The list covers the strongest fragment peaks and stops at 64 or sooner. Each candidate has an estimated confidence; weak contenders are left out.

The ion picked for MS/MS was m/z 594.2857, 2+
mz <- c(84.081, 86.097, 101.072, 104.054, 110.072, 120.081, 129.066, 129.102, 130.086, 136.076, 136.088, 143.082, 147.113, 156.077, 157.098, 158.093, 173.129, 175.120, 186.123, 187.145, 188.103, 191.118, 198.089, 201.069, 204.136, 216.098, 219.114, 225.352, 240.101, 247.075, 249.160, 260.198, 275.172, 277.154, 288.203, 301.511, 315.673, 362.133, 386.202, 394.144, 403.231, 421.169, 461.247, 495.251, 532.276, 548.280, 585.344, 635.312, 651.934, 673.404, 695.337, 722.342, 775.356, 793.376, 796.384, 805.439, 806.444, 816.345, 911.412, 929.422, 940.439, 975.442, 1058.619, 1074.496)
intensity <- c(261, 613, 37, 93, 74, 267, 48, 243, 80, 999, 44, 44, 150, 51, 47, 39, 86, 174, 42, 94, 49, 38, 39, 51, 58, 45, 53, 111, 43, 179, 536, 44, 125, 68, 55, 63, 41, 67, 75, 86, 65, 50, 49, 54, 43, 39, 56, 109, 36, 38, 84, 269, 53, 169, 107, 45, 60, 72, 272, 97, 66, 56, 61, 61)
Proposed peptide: LYDTYEQAGK, probability 0.99
Modifications: none
Molecular formula: C53H78N12O19
Mass error: +5.2 ppm
Intensity explained: 53%
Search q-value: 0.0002
Order not shown by the fragments: L1-Y2
Marked peaks:
147.113	y1
204.136	y2
275.172	y3
403.231	y4
532.276	y5
695.337	y6
796.384	y7
911.412	y8
277.154	b2
129.102	y1-H2O
130.086	y1-NH3
186.123	y2-H2O
386.202	y4-NH3
249.160	a2
129.066	AG internal
84.081	immonium K-NH3
86.097	immonium L/I
101.072	immonium Q
136.076	immonium Y

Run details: Sample species: Streptomyces peucetius subsp. caesius. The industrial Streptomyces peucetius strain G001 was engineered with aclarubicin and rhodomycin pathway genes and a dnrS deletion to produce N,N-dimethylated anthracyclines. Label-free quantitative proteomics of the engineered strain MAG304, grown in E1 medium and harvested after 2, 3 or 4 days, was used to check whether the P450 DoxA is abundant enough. Digestion: trypsin. MS instrument: Q Exactive HF | fragmentation: HCD.